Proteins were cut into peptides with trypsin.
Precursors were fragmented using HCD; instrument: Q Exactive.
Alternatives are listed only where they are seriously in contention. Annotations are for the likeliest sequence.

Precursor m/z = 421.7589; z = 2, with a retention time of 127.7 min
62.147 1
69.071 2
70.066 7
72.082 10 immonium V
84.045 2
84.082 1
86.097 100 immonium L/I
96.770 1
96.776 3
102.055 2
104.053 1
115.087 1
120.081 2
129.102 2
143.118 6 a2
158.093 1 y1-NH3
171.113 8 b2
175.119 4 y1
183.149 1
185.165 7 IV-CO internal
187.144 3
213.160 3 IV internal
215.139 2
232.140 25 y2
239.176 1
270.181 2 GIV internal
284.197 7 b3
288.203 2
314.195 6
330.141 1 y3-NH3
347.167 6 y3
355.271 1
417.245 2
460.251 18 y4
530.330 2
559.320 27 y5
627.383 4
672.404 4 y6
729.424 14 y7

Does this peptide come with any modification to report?
None to report.

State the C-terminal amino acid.
Arginine, R.

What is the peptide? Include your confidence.
LGIVLDGR
Assignment confidence: very high
Other candidates: none

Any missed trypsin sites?
None.